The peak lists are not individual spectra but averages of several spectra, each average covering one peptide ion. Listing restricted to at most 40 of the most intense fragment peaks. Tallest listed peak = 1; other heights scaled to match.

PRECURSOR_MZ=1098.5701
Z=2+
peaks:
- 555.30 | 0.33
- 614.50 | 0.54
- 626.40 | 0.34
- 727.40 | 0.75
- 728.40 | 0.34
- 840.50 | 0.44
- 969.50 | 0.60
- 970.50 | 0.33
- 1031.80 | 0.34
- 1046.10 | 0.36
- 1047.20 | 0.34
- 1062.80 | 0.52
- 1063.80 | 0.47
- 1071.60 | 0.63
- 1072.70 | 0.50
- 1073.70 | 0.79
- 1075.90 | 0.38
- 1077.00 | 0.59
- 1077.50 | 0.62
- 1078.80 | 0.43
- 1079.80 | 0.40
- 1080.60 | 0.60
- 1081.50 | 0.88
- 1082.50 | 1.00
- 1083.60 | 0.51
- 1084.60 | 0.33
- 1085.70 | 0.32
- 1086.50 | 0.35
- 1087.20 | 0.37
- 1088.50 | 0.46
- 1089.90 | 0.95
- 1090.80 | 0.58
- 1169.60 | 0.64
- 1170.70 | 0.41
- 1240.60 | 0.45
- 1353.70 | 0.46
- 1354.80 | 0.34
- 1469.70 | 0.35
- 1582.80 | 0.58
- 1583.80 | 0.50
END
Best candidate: IAELLGMDLASLEITAHNER (firm)
Theoretical neutral mass: 2195.1256 Da; Bond coverage: 9 of 19; Source protein: Ryanodine receptor 1 (Ryr1, F1LMY4); Protein positions: 4735-4754; Protein's organism: Rattus norvegicus; Residues the ladder does not order: I1-D8, H17-R20
Interpreted peaks: 555.30 [y4], 626.40 [y5], 727.40 [y6], 840.50 [y7], 969.50 [y8], 970.50 [y8 iso1], 1082.50 [y9], 1083.60 [y9 iso1], 1089.90 [parent-18^2+], 1169.60 [y10], 1170.70 [y10 iso1], 1240.60 [y11], 1353.70 [y12], 1354.80 [y12 iso1], 1469.70 [b14]

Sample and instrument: organism=Rattus norvegicus. Fragmentation by CID. Expect fragment mass errors of up to 0.5 m/z.